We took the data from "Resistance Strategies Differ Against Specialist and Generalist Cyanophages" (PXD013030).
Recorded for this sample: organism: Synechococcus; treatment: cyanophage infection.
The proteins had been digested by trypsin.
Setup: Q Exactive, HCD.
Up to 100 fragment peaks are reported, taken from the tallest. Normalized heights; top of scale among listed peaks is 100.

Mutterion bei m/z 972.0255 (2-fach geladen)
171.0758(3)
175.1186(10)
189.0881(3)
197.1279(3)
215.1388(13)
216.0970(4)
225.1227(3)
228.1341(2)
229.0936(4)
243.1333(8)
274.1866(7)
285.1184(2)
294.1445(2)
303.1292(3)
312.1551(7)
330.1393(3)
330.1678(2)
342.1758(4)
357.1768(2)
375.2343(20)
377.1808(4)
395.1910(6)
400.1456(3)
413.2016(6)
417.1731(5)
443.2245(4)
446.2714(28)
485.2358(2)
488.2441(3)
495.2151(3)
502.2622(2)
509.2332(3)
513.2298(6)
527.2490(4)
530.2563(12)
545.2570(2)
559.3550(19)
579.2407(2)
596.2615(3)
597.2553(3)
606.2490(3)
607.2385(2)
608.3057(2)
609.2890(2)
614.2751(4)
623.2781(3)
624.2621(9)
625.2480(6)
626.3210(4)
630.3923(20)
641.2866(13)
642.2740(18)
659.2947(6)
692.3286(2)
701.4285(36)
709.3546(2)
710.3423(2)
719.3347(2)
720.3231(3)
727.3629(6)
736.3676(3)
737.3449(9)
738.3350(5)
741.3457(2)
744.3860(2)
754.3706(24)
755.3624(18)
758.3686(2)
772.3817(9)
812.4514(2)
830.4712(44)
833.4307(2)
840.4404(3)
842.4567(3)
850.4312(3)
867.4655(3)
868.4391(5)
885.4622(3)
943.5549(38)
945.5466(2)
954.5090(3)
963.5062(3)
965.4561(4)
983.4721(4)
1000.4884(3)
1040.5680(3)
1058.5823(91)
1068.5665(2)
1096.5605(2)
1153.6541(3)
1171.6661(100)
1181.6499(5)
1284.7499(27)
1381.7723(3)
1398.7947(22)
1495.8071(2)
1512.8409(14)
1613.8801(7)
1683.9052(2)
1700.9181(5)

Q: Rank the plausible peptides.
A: ELSTNNLLDLEAALATVR (firm)

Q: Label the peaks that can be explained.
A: {"171.0758": "int. ST-H2O", "175.1186": "y1+", "189.0881": "int. ST", "215.1388": "a2+", "216.0970": "int. TN", "225.1227": "b2-H2O+", "228.1341": "int. NL", "229.0936": "int. NN", "243.1333": "b2+", "274.1866": "y2+", "285.1184": "int. STN-H2O", "303.1292": "int. STN", "312.1551": "b3-H2O+", "330.1393": "int. TNN", "330.1678": "b3+", "342.1758": "int. NNL", "375.2343": "y3+", "413.2016": "b4-H2O+", "417.1731": "int. STNN", "443.2245": "int. TNNL", "446.2714": "y4+", "527.2490": "b5-H2O+", "545.2570": "b5+", "559.3550": "y5+", "630.3923": "y6+", "641.2866": "b6-H2O+", "642.2740": "b6-NH3+", "659.2947": "b6+", "701.4285": "y7+", "744.3860": "a7+", "754.3706": "b7-H2O+", "755.3624": "b7-NH3+", "772.3817": "b7+", "830.4712": "y8+", "868.4391": "b8-NH3+", "885.4622": "b8+", "943.5549": "y9+", "963.5062": "precursor-NH3++", "983.4721": "b9-NH3+", "1000.4884": "b9+", "1040.5680": "y10-H2O+", "1058.5823": "y10+", "1153.6541": "y11-H2O+", "1171.6661": "y11+", "1284.7499": "y12+", "1381.7723": "y13-NH3+", "1398.7947": "y13+", "1495.8071": "y14-NH3+", "1512.8409": "y14+", "1613.8801": "y15+", "1700.9181": "y16+"}

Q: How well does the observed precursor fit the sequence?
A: Computed m/z 972.0258, giving -0.3 ppm error.